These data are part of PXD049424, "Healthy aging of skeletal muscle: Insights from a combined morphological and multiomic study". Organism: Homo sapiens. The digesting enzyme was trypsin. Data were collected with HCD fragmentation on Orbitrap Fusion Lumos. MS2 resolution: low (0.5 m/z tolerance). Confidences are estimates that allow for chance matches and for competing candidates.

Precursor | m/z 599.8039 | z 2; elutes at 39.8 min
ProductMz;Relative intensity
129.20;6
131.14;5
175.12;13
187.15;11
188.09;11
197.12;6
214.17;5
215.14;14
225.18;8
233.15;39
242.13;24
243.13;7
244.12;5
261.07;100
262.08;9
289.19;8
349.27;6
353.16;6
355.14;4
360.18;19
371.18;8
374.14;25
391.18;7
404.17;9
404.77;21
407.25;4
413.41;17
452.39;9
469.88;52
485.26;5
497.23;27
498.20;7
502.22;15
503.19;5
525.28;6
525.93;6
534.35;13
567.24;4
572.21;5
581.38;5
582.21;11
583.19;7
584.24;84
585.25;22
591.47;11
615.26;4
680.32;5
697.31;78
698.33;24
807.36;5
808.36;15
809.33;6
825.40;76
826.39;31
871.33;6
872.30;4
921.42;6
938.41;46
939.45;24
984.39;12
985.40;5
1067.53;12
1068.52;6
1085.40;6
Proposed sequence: MEIQLSHANR [firm, 99%]
PTMs: none; Calculated monoisotopic mass: 1197.5924 Da; Share of listed intensity explained: 76%; Termini: one end was not made by the enzyme
Annotation:
175.12 y1
233.15 a2
261.07 b2
289.19 y2
349.27 y6 2+
360.18 y3
374.14 b3
404.17 y7-H2O 2+
413.41 y7 2+
469.88 y8 2+
485.26 b4-NH3
497.23 y4
498.20 y4 M+1
502.22 b4
503.19 b4 M+1
534.35 y9 2+
567.24 y5-NH3
584.24 y5
585.25 y5 M+1
615.26 b5
680.32 y6-NH3
697.31 y6
698.33 y6 M+1
807.36 y7-H2O
808.36 y7-NH3
809.33 y7-NH3 M+1
825.40 y7
826.39 y7 M+1
921.42 y8-NH3
938.41 y8
939.45 y8 M+1
1067.53 y9
1068.52 y9 M+1